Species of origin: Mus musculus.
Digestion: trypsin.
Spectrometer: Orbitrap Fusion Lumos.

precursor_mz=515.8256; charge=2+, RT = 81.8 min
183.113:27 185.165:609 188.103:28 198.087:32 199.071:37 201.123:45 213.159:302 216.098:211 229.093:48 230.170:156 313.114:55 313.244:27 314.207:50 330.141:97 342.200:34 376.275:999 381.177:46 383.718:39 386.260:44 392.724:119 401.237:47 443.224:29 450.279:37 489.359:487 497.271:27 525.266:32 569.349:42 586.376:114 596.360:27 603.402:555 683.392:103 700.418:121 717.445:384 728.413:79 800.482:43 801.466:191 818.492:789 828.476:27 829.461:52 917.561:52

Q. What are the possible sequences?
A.
1) IVTNNLK[TMT6plex] [0.99]

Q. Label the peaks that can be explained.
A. 376.275 -> y1; 489.359 -> y2; 603.402 -> y3; 717.445 -> y4; 818.492 -> y5; 917.561 -> y6; 213.159 -> b2; 314.207 -> b3; 586.376 -> y3-NH3; 700.418 -> y4-NH3; 800.482 -> y5-H2O; 801.466 -> y5-NH3; 401.237 -> y5-NH3²⁺; 450.279 -> y6-H2O²⁺; 525.266 -> b5-NH3; 185.165 -> a2; 183.113 -> VT-H2O internal; 188.103 -> TN-CO internal; 198.087 -> TN-H2O internal; 201.123 -> VT internal; 216.098 -> TN internal; 229.093 -> NN internal; 330.141 -> TNN internal; 443.224 -> TNNL internal; 230.170 -> cleaved tag